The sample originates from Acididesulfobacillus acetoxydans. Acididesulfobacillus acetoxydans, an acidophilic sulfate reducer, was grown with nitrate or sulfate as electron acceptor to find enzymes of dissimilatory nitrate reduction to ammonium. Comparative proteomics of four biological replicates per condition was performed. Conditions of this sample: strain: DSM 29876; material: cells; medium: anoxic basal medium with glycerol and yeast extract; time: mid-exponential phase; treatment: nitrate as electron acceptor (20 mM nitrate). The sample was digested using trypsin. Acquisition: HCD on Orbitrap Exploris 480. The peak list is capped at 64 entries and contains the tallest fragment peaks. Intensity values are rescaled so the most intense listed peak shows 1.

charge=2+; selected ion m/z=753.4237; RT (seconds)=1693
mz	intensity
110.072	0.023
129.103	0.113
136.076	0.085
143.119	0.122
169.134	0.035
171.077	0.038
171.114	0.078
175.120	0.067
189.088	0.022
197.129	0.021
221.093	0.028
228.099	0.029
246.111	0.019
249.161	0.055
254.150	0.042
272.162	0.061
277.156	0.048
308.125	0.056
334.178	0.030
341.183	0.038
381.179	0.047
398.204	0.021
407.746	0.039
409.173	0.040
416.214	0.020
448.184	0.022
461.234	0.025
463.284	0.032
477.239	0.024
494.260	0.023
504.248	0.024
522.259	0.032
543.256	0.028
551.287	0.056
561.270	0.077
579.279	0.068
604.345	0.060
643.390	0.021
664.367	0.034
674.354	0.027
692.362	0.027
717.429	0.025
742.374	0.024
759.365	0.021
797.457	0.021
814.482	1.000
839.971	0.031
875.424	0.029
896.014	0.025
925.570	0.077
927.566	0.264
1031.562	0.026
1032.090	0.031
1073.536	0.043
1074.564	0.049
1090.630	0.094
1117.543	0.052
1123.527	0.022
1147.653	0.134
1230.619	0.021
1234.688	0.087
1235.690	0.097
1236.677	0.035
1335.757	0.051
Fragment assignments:
ion	m/z
y1	175.120
y6	604.345
y7	717.429
y8	814.482
y8 2+	407.746
y9	927.566
y10	1090.630
y11	1147.653
y12	1234.688
b2	171.114
b3	272.162
b5	416.214
b6	579.279
b7	692.362
y8-NH3	797.457
b3-H2O	254.150
b4-H2O	341.183
b5-H2O	398.204
b6-H2O	561.270
b7-H2O	674.354
a2	143.119
a6	551.287
a7	664.367
internal TS-H2O	171.077
internal TS	189.088
internal GY	221.093
internal TSG-H2O	228.099
internal TSG	246.111
internal YL-CO	249.161
internal YL	277.156
internal SGY	308.125
internal GYL	334.178
internal TSGY	409.173
imm Y	136.076
y12 13C	1235.690
Top candidate: GITSGYLPLSATAVR
Conf.: 99%
PTMs: none
Formula: C67H112N18O21
Theoretical neutral mass: 1504.8249 Da
Error: +5.2 ppm
Intensity explained: 75%
Cleavages seen: 9 of 14
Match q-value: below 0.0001
From protein: Aminotransferase class-III (DEACI_1161, A0A8S0XVT4)
Location: 287-301
Protein's organism: Acididesulfobacillus acetoxydans
Observed mass: 1504.833 Da
Residues the ladder does not order: G1-I2, S10-V14